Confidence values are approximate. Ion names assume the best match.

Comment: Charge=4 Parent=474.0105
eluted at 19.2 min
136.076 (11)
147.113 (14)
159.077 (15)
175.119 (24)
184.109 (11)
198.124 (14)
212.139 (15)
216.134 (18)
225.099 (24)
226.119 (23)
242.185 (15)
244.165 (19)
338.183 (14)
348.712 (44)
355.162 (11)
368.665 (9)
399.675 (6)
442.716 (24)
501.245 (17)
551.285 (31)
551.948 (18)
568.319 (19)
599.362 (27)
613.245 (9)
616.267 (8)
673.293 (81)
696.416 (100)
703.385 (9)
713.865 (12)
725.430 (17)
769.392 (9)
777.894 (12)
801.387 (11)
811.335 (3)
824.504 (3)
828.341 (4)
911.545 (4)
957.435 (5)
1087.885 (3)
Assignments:
* 147.113 = y1 +K
* 599.362 = y6
* 696.416 = y7 +P
* 348.712 = y7 2+
* 824.504 = y8 +K
* 911.545 = y9 +S
* 713.865 = y13 2+
* 777.894 = y14 2+ +Q
* 551.285 = y15 3+ +P
* 242.185 = b2 +LK
* 769.392 = y14-NH3 2+
* 355.162 = int PQE
* 613.245 = int PQEEE
Candidates: {"LKPQEEEQSKPPARGAK": "99%"}
Mods: none; Monoisotopic mass: 1892.0116 Da; Intensity explained: 41%; Backbone bonds with an ion: 8 of 16; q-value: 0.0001; Protein: DNA ligase 1 (Lig1, P37913); Taxon: Mus musculus

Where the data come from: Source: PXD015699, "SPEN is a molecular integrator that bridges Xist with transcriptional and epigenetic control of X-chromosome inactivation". Organism: Mus musculus. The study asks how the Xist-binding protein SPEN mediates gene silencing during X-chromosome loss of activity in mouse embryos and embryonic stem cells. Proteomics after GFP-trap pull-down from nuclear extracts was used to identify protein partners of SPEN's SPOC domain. Sample details: material: nuclear extract; extract: GFP-trap immunoprecipitate. Proteolysis: trypsin. MS/MS on Q Exactive HF-X, fragmentation by HCD.